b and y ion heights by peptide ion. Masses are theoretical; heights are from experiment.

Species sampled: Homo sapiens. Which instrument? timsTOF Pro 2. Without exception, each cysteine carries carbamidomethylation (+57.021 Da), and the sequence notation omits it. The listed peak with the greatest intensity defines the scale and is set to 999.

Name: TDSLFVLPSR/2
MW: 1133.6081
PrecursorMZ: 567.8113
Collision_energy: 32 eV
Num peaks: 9
304.1139 591 b3
359.2037 683 y3
417.1980 520 b4
472.2878 785 y4
571.3562 92 y5
718.4246 999 y6
831.5087 999 y7
918.5407 489 y8
1033.5676 637 y9

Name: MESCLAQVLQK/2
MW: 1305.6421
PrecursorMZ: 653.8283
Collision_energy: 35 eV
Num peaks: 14
261.0904 389 b2
275.1714 697 y2
388.2554 259 y3
487.3239 821 y4
615.3824 659 y5
686.4196 616 y6
692.2742 999 b6
799.5036 551 y7
820.3328 427 b7
919.4012 130 b8
959.5342 740 y8
1032.4852 313 b9
1046.5663 675 y9
1175.6089 308 y10

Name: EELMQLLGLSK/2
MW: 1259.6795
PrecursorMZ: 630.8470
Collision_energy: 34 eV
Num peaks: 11
234.1448 999 y2
259.0925 627 b2
372.1765 408 b3
404.2504 719 y4
517.3344 719 y5
630.4185 999 y6
631.2756 639 b5
758.4771 908 y7
889.5176 634 y8
914.4652 469 b8
1002.6016 682 y9